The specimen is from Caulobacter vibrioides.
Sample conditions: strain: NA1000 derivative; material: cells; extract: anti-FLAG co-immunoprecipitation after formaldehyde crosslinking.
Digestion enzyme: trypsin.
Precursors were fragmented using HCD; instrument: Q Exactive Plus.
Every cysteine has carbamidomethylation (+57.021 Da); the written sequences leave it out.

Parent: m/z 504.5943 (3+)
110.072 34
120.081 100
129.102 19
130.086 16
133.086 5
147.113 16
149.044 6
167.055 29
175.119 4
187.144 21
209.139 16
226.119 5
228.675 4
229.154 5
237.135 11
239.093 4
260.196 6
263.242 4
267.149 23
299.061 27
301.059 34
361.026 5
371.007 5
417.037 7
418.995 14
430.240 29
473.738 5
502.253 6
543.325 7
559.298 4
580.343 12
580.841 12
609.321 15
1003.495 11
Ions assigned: 120.081 is F immonium, 430.240 is y(4), 267.149 is a(2), 609.321 is y(11)++, 1003.495 is y(9), 543.325 is y(5), 502.253 is y(9)++, 473.738 is y(8)++, 175.119 is y(1)
Candidates, best first:
1. FFTLGCDKLPSAR	secure
PTMs: only the fixed ones
Theoretical neutral mass: 1510.7602 Da
Mass error: +0.6 ppm
Matched intensity: 38%
Backbone bonds with an ion: 6 of 12
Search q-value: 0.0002
From protein: DNA topoisomerase 4 subunit A (parC, O54478)
Residues: 581-593